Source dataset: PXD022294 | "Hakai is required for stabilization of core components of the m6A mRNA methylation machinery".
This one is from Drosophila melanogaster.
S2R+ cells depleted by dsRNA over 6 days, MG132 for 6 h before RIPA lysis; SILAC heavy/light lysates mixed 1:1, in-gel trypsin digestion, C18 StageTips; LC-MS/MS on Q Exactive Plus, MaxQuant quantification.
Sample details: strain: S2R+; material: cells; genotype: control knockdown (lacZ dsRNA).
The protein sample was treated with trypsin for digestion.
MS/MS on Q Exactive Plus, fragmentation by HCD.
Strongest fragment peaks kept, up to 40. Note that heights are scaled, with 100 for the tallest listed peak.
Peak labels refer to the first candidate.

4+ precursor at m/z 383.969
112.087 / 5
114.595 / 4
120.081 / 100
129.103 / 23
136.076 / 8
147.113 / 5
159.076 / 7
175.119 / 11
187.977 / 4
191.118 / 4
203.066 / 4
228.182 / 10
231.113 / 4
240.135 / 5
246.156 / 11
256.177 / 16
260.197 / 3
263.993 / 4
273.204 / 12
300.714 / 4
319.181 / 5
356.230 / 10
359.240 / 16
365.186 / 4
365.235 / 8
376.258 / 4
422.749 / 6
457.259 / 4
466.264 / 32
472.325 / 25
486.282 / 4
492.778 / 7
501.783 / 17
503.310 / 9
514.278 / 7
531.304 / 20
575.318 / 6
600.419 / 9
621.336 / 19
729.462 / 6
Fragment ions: immonium R-NH3 112.087, b2-NH3++ 120.081, internal AS 159.076, y1 175.119, internal SD 203.066, a2 228.182, y2 246.156, b2 256.177, y5++ 300.714, y6-H2O++ 356.230, y3 359.240, y6++ 365.235, y7++ 422.749, y8-H2O++ 457.259, y8++ 466.264, y4 472.325, y9-H2O++ 492.778, y9++ 501.783, a4 503.310, b4-NH3 514.278, b4 531.304, y10++ 575.318, y5 600.419, y6 729.462
Hits:
1) RVQFASDEKLLAR (99%)
Modifications: none
Chemical formula: C67H113N21O20
Intensity explained: 76%
Backbone bonds with an ion: 11 of 12
Protein: Ubiquitin conjugation factor E4 B (Ube4B, Q9VK44)
Protein positions: 585-597
Organism: Drosophila melanogaster
Residues the ladder does not order: R1-V2